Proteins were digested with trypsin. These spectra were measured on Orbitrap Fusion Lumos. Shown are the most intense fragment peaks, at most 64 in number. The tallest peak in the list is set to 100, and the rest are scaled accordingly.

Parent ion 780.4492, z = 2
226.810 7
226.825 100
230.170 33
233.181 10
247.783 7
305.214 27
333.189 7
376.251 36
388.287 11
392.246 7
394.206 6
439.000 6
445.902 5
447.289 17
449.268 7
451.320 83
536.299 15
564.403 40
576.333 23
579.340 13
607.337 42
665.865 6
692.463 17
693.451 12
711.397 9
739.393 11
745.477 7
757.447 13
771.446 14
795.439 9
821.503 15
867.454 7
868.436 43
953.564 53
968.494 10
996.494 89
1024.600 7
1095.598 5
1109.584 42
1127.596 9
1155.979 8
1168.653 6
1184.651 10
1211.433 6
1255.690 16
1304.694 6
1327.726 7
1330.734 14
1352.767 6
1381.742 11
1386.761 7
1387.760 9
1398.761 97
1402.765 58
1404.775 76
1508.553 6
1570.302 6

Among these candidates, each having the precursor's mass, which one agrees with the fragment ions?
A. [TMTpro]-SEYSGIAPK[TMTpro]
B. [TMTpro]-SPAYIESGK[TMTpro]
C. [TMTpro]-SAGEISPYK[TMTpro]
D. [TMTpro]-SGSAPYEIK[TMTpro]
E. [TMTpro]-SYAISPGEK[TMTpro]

Candidate D. Match counts for b and y ions: 4 for A, 5 for B, 4 for C, 13 for D and 4 for E.

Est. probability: 99%
Peaks accounted for: y1 = 451.320, y2 = 564.403, y3 = 693.451, y5 = 953.564, y6 = 1024.600, y8 = 1168.653, b1 = 392.246, b2 = 449.268, b3 = 536.299, b4 = 607.337, b6 = 867.454, b7 = 996.494, b8 = 1109.584, a4 = 579.340, a7 = 968.494, prec-H2O++ = 771.446, intact tag = 305.214